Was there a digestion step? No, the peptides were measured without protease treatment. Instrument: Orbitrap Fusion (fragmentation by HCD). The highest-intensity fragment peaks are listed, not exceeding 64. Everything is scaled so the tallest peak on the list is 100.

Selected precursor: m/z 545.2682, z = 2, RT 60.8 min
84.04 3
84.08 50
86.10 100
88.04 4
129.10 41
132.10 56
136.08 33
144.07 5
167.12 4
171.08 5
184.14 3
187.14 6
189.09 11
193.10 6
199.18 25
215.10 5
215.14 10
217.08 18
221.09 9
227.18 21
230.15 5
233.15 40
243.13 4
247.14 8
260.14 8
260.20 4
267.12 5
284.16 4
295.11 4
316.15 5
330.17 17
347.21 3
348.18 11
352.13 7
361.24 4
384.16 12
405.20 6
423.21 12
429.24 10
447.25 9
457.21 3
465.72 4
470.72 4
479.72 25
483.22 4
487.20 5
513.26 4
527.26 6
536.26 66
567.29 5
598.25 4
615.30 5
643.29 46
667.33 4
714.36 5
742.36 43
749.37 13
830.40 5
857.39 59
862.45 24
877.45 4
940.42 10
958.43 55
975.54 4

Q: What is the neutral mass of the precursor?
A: With 1.00728 as the proton mass, (m/z − 1.00728) × 2 = 1088.522 Da.

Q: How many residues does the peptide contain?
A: 9 residues.

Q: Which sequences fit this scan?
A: KMYGYVDTL [very high, 99%]

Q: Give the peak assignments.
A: [(86.10, "immonium L/I"), (536.26, "p-H2O++"), (857.39, "b(7)+"), (132.10, "y(1)+"), (958.43, "b(8)+"), (84.08, "immonium K-NH3"), (643.29, "b(5)+"), (742.36, "b(6)+"), (233.15, "y(2)+"), (136.08, "immonium Y"), (479.72, "b(8)++"), (217.08, "int DT"), (330.17, "y(3)-H2O+"), (423.21, "b(3)+"), (384.16, "int YGY"), (189.09, "int DT-CO"), (348.18, "y(3)+"), (215.14, "y(2)-H2O+"), (940.42, "b(8)-H2O+"), (429.24, "y(4)-H2O+"), (221.09, "int YG"), (447.25, "y(4)+"), (260.14, "b(2)+"), (352.13, "int MYG"), (405.20, "b(3)-H2O+"), (193.10, "int YG-CO"), (830.40, "y(7)+"), (267.12, "int MY-CO"), (316.15, "int VDT"), (714.36, "a(6)+"), (615.30, "a(5)+"), (215.10, "int VD"), (88.04, "immonium D"), (295.11, "int MY"), (483.22, "int YGYV"), (470.72, "b(8)-H2O++"), (667.33, "y(6)+")]

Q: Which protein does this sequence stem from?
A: General transcription factor 3C polypeptide 3 (GTF3C3, Q9Y5Q9), residues 548 to 556.

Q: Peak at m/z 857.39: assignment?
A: The ion b(7)+ accounts for m/z 857.39: the first 7 residues (KMYGYVD), charge 1+.

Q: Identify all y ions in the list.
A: y1, y2, y3, y4, y6 and y7.

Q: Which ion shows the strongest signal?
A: At m/z 86.10 the ion is immonium L/I, which denotes the immonium ion of leucine or isoleucine.